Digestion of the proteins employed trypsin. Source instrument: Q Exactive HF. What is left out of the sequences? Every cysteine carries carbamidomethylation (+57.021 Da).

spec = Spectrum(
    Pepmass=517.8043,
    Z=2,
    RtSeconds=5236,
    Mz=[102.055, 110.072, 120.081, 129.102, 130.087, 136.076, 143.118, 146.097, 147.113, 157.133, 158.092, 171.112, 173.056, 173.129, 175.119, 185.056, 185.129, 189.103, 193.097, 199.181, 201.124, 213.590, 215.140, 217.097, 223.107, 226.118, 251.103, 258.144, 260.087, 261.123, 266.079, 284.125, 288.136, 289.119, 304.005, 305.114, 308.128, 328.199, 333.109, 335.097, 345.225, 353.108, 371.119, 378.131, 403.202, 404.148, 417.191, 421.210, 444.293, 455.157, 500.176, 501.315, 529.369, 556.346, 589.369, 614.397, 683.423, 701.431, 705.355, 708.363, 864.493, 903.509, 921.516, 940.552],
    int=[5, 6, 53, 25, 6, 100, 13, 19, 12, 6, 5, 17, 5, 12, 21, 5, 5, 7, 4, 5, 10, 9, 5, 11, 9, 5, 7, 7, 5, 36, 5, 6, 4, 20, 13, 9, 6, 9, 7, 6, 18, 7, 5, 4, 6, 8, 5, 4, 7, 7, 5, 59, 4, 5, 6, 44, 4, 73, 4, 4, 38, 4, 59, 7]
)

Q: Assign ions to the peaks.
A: 136.08 is immonium Y; 143.12 is a2; 158.09 is y1-NH3; 171.11 is b2; 173.13 is int(SL-CO); 175.12 is y1; 201.12 is int(SL); 223.11 is int(YS-CO); 251.10 is int(YS); 258.14 is int(SLG); 328.20 is y3-NH3; 345.23 is y3; 403.20 is b4-H2O; 421.21 is b4; 444.29 is y4; 501.32 is y5; 614.40 is y6; 683.42 is y7-H2O; 701.43 is y7; 864.49 is y8; 903.51 is y9-H2O; 921.52 is y9

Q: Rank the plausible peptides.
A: LGYSLGVGLR (99%)

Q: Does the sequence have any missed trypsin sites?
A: No site was missed.

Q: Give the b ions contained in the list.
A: b2 and b4.

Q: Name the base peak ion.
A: Ion: immonium Y. m/z: 136.076. Corresponds to the immonium ion of tyrosine.